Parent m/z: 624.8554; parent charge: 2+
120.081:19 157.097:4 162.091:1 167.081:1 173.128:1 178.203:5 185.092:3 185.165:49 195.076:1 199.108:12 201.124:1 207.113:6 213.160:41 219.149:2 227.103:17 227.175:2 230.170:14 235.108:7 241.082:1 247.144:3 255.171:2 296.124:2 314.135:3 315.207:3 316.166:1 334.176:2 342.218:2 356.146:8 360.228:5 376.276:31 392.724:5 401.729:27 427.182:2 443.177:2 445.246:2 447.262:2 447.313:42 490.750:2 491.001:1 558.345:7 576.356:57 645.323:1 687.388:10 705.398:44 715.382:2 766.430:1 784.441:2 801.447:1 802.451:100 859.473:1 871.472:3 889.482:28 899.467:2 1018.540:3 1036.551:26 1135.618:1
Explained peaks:
F immonium	120.081
int(SP-CO)	157.097
int(SP-H2O)	167.081
int(SP)	185.092
a2+	185.165
int(PE-CO)	199.108
int(FS-CO)	207.113
b2+	213.160
int(VF-CO)	219.149
int(PE)	227.103
tag ion	230.170
int(FS)	235.108
int(VF)	247.144
int(SPE-H2O)	296.124
int(SPE)	314.135
int(VFS-H2O)	316.166
int(VFS)	334.176
b3-H2O+	342.218
int(PEE)	356.146
b3+	360.228
y1+	376.276
y5-H2O++	392.724
y5++	401.729
int(PEEA)	427.182
int(SPEE)	443.177
y6++	445.246
b4+	447.262
y2+	447.313
y3-H2O+	558.345
y3+	576.356
y4-H2O+	687.388
y4+	705.398
y5-H2O+	784.441
y5+	802.451
y6-H2O+	871.472
y6+	889.482
y7-H2O+	1018.540
y7+	1036.551
y8+	1135.618
Top hit: IVFSPEEAK(tmt) - 99%
Chemical formula: C55[13C]4H94N11[15N]O17; Theoretical neutral mass: 1247.6964 Da; Explained intensity: 95%; From protein: Succinate--CoA ligase [ADP-forming] subunit beta, mitochondrial (Sucla2, Q9Z2I9); Location: 121-129; Protein's organism: Mus musculus; Observed mass: 1247.696 Da

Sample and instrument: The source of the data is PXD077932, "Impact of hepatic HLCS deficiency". Origin (species): Mus musculus. Conditions of this sample: run type: fraction series; material: liver; genotype: Hlcs floxed; time: 24 h fasted; tmt mix: eGFP-injected control and iCre-injected Hlcs liver knockout; fraction: 16. The proteins were cleaved with trypsin. Precursors were fragmented using HCD; instrument: Orbitrap Fusion Lumos.